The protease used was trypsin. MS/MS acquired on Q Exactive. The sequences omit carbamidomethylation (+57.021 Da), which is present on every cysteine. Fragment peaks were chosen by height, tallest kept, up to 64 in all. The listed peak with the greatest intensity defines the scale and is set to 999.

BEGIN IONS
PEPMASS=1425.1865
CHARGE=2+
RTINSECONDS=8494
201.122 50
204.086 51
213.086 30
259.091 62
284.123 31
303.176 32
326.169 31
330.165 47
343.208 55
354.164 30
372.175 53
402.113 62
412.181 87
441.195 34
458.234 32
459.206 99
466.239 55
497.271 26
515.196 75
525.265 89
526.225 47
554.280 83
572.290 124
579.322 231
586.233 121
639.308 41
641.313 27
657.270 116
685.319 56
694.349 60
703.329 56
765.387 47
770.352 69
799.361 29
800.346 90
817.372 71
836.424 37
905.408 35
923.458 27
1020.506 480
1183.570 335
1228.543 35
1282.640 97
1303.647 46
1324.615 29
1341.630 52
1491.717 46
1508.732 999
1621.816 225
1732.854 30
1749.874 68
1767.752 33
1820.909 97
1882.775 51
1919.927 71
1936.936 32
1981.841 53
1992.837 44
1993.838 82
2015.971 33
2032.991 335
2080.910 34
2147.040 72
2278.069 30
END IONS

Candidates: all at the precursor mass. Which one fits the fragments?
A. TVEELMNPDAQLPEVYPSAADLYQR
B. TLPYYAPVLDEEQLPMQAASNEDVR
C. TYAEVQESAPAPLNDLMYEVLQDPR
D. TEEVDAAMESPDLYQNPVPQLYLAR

A fits best. The b and y ions that match come to 25 for A, 0 for B, 0 for C and 1 for D.

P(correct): 99%
Annotation: {"b2": 201.12, "internal PD": 213.09, "internal EE": 259.09, "internal PDA": 284.12, "y2": 303.18, "internal PEV": 326.17, "b3": 330.17, "internal EEL-H2O": 354.16, "internal EEL": 372.18, "internal PDAQ": 412.18, "b4-H2O": 441.20, "b4": 459.21, "y3": 466.24, "internal PDAQL": 525.27, "b5-H2O": 554.28, "b5": 572.29, "y4": 579.32, "b6-H2O": 685.32, "y5": 694.35, "b6": 703.33, "y6": 765.39, "b7-H2O": 799.36, "b7-NH3": 800.35, "b7": 817.37, "y7": 836.42, "y8": 923.46, "y9": 1020.51, "y10": 1183.57, "b11": 1228.54, "y11": 1282.64, "b12-NH3": 1324.62, "b12": 1341.63, "y13-NH3": 1491.72, "y13": 1508.73, "y14": 1621.82, "y15-NH3": 1732.85, "y15": 1749.87, "y16": 1820.91, "y18-NH3": 2015.97, "y18": 2032.99, "y19": 2147.04, "y20": 2278.07}